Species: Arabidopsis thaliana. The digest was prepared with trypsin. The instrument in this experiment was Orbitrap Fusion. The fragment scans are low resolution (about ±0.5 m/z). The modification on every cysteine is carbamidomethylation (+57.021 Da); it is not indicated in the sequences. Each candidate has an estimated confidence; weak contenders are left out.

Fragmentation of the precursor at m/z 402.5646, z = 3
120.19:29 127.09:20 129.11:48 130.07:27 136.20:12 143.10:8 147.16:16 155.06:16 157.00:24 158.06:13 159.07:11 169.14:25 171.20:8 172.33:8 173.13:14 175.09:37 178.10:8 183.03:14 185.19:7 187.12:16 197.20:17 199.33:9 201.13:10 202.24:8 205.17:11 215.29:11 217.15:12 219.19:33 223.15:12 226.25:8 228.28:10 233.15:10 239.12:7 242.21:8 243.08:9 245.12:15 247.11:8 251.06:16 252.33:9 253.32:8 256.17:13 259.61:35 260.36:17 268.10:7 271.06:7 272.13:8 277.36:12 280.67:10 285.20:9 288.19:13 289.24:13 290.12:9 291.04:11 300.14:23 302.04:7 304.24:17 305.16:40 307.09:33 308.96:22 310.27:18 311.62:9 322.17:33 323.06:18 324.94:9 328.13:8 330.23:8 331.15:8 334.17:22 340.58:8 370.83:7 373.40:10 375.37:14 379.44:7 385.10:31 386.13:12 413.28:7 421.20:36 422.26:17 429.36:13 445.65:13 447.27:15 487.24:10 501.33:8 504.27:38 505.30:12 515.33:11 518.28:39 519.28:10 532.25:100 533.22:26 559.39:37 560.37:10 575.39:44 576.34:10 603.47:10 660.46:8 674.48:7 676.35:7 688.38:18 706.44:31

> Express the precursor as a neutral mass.
1204.672 Da [(m/z − 1.00728) × 3].

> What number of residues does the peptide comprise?
It contains 10 residues.

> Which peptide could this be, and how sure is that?
* RVFEVGPVFR | confident, 99%

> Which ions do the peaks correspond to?
532.25 [b4]; 129.11 [a1]; 575.39 [y5]; 518.28 [y4]; 175.09 [y1]; 421.20 [y3]; 259.61 [y4 2+]; 322.17 [y2]; 533.22 [b4 isotope]; 688.38 [b6]; 288.19 [y5 2+]; 256.17 [b2]; 576.34 [y5 isotope]; 519.28 [y4 isotope]; 239.12 [b2-NH3]; 674.48 [y6]